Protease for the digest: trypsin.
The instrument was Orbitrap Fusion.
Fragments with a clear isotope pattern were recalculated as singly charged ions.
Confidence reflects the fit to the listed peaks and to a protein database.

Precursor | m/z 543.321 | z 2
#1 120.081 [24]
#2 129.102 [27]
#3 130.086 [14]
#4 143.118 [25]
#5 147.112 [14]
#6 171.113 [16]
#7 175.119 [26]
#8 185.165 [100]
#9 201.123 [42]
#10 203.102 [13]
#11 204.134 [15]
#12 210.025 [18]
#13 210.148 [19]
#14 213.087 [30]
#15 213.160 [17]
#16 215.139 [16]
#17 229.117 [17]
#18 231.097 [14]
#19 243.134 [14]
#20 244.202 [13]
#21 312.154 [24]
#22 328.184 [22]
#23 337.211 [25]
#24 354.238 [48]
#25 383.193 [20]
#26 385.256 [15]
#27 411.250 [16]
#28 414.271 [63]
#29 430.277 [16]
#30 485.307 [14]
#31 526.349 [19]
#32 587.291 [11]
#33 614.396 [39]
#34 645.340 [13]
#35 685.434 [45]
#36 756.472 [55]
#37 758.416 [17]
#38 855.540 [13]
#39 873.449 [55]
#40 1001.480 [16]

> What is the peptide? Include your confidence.
ETVAAALAIAR
Certainty: 0.99

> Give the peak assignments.
y8: 756.472
y7: 685.434
y6: 614.396
b2-H2O: 213.087
y1: 175.119
b3-H2O: 312.154
b4-H2O: 383.193
y4: 430.277
b2: 231.097
y9: 855.540
a2: 203.102

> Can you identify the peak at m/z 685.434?
The m/z 685.434 peak is y7, meaning the last 7 residues (AALAIAR), charge 1+.

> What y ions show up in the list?
y1, y4, y6, y7, y8 and y9.

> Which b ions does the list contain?
b2.

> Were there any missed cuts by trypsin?
No missed cleavages.